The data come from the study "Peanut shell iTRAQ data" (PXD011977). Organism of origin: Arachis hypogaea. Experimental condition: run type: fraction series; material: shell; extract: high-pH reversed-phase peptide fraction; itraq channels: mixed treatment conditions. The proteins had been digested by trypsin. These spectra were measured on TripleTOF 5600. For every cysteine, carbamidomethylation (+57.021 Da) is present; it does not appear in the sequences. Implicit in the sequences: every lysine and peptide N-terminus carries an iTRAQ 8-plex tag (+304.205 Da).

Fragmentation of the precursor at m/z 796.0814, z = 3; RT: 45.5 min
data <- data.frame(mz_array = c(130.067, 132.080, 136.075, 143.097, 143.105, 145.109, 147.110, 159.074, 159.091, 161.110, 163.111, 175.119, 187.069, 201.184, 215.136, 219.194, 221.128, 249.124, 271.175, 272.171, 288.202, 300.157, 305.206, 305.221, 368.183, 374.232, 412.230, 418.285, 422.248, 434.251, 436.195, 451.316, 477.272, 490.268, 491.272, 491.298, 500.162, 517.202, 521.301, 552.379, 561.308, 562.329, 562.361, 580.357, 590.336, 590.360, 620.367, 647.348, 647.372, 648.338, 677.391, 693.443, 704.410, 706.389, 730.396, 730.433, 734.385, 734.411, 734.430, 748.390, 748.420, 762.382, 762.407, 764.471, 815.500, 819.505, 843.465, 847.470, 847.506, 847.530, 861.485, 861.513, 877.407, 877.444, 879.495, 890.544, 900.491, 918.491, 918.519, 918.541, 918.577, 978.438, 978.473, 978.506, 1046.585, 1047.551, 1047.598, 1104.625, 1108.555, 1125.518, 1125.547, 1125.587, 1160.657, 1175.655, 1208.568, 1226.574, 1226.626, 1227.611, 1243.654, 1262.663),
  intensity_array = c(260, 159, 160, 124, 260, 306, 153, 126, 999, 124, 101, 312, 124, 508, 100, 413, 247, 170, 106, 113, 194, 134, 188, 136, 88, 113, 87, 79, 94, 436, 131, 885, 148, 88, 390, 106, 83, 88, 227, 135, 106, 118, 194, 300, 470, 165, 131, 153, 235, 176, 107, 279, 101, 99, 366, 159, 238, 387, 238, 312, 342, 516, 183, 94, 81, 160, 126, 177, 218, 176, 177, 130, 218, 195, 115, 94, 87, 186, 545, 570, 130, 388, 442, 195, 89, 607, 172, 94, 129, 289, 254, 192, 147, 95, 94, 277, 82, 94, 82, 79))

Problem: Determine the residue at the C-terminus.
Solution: Arginine [R].

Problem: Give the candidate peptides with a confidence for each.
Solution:
* EGVGTLGELTFTDNSSWIR (firm)

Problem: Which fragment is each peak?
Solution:
175.119  y1
288.202  y2
561.308  y4
648.338  y5
762.382  y6
877.407  y7
978.473  y8
1125.547  y9
1226.574  y10
434.251  b1
491.272  b2
590.336  b3
647.372  b4
748.420  b5
861.485  b6
918.519  b7
1047.551  b8
1160.657  b9
271.175  y2-17
1208.568  y10-18
730.396  b5-18
900.491  b7-18
1243.654  b10-18
562.361  a3
159.091  imm(W)

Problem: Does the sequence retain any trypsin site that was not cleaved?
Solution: No site was missed.

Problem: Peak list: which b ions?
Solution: b1, b2, b3, b4, b5, b6, b7, b8 and b9.